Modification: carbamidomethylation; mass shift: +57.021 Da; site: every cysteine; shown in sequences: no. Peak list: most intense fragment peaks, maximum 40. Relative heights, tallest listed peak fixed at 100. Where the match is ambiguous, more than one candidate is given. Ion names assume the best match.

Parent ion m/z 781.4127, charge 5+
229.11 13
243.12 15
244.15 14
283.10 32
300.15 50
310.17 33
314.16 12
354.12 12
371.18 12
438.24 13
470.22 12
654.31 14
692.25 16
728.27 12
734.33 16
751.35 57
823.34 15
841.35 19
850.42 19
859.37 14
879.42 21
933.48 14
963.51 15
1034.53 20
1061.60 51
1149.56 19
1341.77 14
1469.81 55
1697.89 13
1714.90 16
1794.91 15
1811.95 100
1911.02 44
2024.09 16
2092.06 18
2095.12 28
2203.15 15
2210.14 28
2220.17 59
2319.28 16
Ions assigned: 310.17 -> y2, 1341.77 -> y11, 1469.81 -> y12, 2220.17 -> y19, 2319.28 -> y20, 859.37 -> b9, 2203.15 -> y19-17, 283.10 -> b3-18, 354.12 -> b4-18, 470.22 -> b5-17, 728.27 -> b8-18, 841.35 -> b9-18
Sequences that fit:
1. EGNAN(+0.98)GTTLLEALDAIVPPSRPTDKPLRLPLQDVYK, about even
Observed mass: 3902.027 Da

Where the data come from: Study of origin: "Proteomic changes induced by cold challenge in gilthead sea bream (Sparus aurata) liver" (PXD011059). The sample analysed here came from Sparus aurata. Digestion: trypsin. Data acquired on Q-Tof Ultima. Fragment m/z values are accurate only to about 0.5.